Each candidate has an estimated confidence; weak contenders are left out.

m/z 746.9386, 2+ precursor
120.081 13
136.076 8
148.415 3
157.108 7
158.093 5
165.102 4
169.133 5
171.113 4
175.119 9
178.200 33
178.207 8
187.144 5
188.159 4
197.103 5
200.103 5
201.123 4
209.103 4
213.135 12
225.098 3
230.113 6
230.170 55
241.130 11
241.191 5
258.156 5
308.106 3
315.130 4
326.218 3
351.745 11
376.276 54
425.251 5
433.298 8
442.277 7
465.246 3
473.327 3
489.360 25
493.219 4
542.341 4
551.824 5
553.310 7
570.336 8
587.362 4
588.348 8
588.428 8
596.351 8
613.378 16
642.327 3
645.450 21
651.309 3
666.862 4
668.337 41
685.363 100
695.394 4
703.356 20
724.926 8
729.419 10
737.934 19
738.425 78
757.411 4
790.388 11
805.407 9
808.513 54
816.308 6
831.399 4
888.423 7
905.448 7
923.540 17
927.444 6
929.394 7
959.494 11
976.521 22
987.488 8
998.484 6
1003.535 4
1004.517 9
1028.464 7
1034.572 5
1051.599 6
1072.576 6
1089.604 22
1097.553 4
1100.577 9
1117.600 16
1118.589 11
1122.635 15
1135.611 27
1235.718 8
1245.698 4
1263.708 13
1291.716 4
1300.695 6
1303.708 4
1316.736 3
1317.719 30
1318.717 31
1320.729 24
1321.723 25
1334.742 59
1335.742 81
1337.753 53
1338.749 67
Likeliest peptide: RTIAQDYGVLK[TMT6plex] (99%)
PTMs: a TMT 6/10/11-plex tag on K11
Elemental formula: C64[13C]4H114N17[15N]O19
Mass error: +1.0 ppm
Organism: Mus musculus
Residues whose order the peaks leave open: R1-T2
Peak labels: 685.363 (b6), 738.425 (precursor-NH3++), 230.170 (cleaved tag), 376.276 (y1), 808.513 (y5), 668.337 (b6-NH3), 489.360 (y2), 1089.604 (a10), 976.521 (a9), 645.450 (y4), 737.934 (precursor-H2O++), 923.540 (y6), 1117.600 (b10), 1122.635 (y8), 241.130 (b2-NH3), 1004.517 (b9), 1100.577 (b10-NH3), 136.076 (imm. Y), 588.428 (y3), 987.488 (b9-NH3), 1235.718 (y9), 570.336 (b5), 888.423 (b8-NH3), 442.277 (b4), 905.448 (b8), 553.310 (b5-NH3), 1051.599 (y7), 425.251 (b4-NH3), 258.156 (b2), 1034.572 (y7-NH3), 542.341 (a5), 831.399 (b7-NH3), 315.130 (int AQD)

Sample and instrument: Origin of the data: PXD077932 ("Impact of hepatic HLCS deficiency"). Material from Mus musculus was analysed. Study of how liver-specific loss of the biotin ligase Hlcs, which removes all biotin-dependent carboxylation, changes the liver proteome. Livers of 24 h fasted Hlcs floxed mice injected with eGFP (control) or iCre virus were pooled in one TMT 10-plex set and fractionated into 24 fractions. Experimental condition: run type: fraction series; material: liver; genotype: Hlcs floxed; time: 24 h fasted; tmt mix: eGFP-injected control and iCre-injected Hlcs liver knockout; fraction: 16. The protease here was trypsin. The mass spectrometer used was Orbitrap Fusion Lumos, with HCD as the fragmentation method.